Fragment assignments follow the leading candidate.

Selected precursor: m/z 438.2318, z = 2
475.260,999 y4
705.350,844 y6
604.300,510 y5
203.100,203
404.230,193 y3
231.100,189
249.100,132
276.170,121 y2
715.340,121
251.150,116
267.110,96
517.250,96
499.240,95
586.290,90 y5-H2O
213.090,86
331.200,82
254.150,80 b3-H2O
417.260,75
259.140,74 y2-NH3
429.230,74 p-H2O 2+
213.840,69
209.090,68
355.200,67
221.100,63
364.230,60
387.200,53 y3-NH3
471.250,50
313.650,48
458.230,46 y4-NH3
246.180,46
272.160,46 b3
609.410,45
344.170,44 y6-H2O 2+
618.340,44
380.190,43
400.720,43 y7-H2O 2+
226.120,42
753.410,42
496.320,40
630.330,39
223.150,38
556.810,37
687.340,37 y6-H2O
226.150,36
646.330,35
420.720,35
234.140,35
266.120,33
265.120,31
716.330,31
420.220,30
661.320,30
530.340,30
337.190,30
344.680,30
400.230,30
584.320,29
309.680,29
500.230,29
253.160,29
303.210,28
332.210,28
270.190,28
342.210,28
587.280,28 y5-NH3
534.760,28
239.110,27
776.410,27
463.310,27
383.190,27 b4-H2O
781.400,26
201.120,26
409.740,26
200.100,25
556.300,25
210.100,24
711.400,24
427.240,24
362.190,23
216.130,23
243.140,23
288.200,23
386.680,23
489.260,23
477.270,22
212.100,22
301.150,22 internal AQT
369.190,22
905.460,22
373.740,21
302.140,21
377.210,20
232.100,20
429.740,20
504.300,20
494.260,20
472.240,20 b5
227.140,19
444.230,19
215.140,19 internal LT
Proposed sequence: GLTEAQTR (secure)
Mods: none | Elemental formula: C35H62N12O14 | Intensity explained: 49% | Cleavages seen: 5 of 7 | Precursor neutral mass: 874.449 Da | Termini: one end was not made by the enzyme | Order not fixed by the main ion series: G1-L2, T7-R8

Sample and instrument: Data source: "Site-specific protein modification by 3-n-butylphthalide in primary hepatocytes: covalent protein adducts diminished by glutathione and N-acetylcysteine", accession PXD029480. Biological source: Rattus norvegicus. Proteolytic enzyme: trypsin. These spectra were measured on Q Exactive HF-X.